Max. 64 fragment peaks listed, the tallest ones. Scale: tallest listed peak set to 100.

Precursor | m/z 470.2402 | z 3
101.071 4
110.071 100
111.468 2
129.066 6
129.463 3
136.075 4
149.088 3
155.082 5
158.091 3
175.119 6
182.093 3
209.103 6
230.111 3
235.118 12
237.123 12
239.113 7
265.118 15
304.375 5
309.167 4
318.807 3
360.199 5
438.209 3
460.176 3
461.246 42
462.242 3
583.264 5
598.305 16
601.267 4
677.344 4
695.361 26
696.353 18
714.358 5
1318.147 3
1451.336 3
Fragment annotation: a2 101.07, Imm-H 110.07, b2 129.07, Imm-Y 136.08, y1-NH3 158.09, y1 175.12, b3-H2O 182.09, internal-AH 209.10, internal-TQ 230.11, internal-PH 235.12, internal-TY-CO 237.12, internal-HT 239.11, internal-TY 265.12, y3 360.20, b5 438.21, y4 461.25, b6-H2O 583.26, y5 598.31, b6 601.27, y6-H2O 677.34, y6 695.36, b7 714.36
Candidates: {"AGAHTYLPHTQGR": "secure, 99%"}
Modified residues: none
Calculated monoisotopic mass: 1407.7007 Da
Precursor mass error: -1.4 ppm
Backbone bonds with an ion: 8 of 12
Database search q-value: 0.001
Precursor neutral mass: 1407.699 Da

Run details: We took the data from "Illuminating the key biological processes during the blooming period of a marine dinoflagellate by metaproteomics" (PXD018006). In terms of species, the sample is from Prorocentrum donghaiense. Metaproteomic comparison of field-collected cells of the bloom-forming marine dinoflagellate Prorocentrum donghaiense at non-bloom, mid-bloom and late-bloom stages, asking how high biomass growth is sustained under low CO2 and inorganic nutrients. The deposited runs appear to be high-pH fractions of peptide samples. Conditions of this sample: material: cells (field phytoplankton); setting: coastal sea, dinoflagellate bloom area; extract: tryptic peptides, high-pH reversed-phase fraction. Protein cleavage by trypsin. Instrument = Q Exactive HF; fragmentation = HCD.